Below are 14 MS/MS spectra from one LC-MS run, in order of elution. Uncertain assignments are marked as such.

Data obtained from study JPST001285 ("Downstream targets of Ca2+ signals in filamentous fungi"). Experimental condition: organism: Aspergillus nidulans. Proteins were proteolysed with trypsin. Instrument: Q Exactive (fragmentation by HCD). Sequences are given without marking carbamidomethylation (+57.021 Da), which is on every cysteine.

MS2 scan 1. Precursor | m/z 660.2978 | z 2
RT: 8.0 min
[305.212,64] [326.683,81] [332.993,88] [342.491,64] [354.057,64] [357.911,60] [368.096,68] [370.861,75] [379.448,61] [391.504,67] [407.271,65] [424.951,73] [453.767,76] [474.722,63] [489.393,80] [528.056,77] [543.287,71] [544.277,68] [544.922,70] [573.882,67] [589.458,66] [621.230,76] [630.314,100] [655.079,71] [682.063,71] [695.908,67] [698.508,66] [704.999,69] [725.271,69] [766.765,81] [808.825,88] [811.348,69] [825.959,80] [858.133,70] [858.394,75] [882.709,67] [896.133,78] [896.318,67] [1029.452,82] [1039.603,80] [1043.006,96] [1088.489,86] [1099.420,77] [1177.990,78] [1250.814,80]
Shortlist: none found

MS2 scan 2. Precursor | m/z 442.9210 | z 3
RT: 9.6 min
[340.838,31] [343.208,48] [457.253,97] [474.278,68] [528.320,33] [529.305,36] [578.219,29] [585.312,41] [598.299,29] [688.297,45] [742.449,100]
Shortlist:
- RSVNQPVQTGLK [90%]
Assignments:
y7 742.449
b4 457.253
b3 343.208
b5 585.312
y5-NH3 529.305
y5-H2O 528.320

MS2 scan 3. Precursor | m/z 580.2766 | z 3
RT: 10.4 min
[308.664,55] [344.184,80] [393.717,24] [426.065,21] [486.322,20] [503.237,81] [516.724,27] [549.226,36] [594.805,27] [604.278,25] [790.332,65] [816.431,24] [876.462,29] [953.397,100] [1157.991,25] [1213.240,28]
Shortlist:
- HVEHIAVYGEGNEER [90%]
Assignments:
y8 953.397
b4 503.237
b6²⁺ 344.184
y7 790.332
b5²⁺ 308.664
b7²⁺ 393.717

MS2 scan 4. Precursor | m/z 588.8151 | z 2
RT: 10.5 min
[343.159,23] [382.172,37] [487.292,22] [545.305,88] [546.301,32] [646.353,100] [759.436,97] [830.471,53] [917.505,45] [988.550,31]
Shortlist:
- TSASALVRGDTV [90%]
Assignments:
y6 646.353
y7 759.436
y8 830.471
y9 917.505
y10 988.550

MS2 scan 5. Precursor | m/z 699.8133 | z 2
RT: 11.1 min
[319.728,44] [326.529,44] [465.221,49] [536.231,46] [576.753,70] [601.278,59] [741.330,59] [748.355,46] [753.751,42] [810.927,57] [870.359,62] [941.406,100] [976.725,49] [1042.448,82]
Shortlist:
- LDQTAEFECGTK [90%]
Assignments:
y8 941.406
y9 1042.448
y10-H2O²⁺ 576.753
y7 870.359
y6 741.330
y4 465.221

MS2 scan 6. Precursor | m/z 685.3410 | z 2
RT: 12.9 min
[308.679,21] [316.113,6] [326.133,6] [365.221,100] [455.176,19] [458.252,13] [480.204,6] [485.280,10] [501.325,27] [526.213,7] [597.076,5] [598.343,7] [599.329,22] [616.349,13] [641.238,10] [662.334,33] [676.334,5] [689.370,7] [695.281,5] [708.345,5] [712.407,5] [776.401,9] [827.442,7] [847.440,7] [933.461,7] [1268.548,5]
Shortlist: not identified

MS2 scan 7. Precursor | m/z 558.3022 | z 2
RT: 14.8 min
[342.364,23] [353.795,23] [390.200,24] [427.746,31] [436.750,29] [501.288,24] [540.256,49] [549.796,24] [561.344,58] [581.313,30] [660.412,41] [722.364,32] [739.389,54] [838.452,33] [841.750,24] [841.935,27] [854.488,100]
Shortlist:
- NFGHVLAVMK [90%]
Assignments:
y8 854.488
y5 561.344
b7 739.389
y6 660.412
b8 838.452
b7-NH3 722.364
y8²⁺ 427.746
y9²⁺ 501.288
precursor-NH3²⁺ 549.796

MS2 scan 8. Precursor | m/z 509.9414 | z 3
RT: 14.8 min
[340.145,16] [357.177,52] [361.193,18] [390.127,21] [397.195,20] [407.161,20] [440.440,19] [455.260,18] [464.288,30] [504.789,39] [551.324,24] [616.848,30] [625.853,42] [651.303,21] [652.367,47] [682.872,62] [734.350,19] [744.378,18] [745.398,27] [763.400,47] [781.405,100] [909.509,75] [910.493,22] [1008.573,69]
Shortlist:
- YNEIVKETSGFIK [99%]
Assignments:
y7 781.405
y8 909.509
y9 1008.573
y12²⁺ 682.872
int. NEI 357.177
y6 652.367
y7-H2O 763.400
y11²⁺ 625.853
y9²⁺ 504.789
y4 464.288
y11-H2O²⁺ 616.848
y5 551.324
b3-NH3 390.127
b3 407.161
y8²⁺ 455.260

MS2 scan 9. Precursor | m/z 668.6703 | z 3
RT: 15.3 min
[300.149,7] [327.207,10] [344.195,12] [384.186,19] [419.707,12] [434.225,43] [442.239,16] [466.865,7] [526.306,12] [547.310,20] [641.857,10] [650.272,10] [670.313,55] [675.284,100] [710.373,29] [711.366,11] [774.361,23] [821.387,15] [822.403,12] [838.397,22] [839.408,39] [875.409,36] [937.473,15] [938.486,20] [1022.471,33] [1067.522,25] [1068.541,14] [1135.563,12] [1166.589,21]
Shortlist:
- VVDQGGNPAVEVEYLGETK [90%]
Assignments:
b7 670.313
y4 434.225
y7 839.408
y6 710.373
y9 1067.522
b9 838.397
y10 1166.589
y8 938.486
y5 547.310
b10 937.473
b9-NH3 821.387
y7-NH3 822.403

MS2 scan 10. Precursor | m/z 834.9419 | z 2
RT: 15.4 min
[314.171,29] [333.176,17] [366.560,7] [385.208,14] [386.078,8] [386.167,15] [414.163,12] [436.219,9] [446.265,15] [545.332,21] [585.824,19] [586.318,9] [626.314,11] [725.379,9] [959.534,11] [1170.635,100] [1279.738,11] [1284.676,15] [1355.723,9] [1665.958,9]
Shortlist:
- ALEANPNSDLVVLGEK [90%]
Assignments:
y11 1170.635
b3 314.171
y5 545.332
y11²⁺ 585.824
y3 333.176
y4 446.265
y12 1284.676
b4 385.208
int. PNSD 414.163
y9 959.534
int. PNSDLV 626.314
y13 1355.723

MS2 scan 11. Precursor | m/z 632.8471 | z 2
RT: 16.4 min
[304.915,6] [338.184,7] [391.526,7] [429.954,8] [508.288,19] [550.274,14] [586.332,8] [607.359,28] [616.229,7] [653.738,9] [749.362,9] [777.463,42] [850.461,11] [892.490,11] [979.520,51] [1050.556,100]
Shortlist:
- TLASDGIVGLYR [99%]
Assignments:
y10 1050.556
y9 979.520
y7 777.463
y5 607.359
y4 508.288
y8 892.490
y2 338.184

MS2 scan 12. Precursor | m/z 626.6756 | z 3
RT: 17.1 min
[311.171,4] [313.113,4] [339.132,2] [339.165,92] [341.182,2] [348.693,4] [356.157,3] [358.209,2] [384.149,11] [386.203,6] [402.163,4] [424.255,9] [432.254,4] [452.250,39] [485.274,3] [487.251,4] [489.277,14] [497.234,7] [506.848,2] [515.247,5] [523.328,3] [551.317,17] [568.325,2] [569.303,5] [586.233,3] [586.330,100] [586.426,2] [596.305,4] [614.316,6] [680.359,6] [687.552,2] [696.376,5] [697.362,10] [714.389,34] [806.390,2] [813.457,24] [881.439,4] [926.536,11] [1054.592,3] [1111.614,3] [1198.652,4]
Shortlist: unknown

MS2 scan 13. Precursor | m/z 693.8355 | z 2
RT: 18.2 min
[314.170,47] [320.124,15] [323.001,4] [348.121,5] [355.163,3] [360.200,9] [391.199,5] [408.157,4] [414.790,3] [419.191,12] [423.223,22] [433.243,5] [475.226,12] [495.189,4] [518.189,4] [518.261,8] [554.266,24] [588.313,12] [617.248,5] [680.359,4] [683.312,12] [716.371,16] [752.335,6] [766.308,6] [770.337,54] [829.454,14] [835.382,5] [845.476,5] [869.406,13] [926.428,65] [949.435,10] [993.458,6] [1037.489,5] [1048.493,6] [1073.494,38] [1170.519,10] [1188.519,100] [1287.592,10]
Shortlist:
- VVDFGVSEMFEK [99%]
Assignments:
y10 1188.519
y8 926.428
y6 770.337
b3 314.170
y9 1073.494
y4 554.266
y3 423.223
int. DFG 320.124
y7 869.406
int. VDFG 419.191
y5 683.312
y11 1287.592
y10-H2O 1170.519
b5 518.261
int. FGVS 391.199
int. SEM 348.121
int. SEMF 495.189
int. EMF 408.157

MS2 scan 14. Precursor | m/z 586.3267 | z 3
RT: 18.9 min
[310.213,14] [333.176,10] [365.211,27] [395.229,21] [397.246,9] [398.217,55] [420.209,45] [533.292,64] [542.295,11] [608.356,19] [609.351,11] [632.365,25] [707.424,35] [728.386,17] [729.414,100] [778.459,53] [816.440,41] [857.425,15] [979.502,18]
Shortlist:
- IHFPLVAYSPVISADK [99%]
Assignments:
y7 729.414
y5 533.292
b3 398.217
b7 778.459
y4 420.209
y8 816.440
b6 707.424
y7²⁺ 365.211
y6 632.365
b5 608.356
y9 979.502
int. PLV 310.213
y3 333.176
int. SPVI 397.246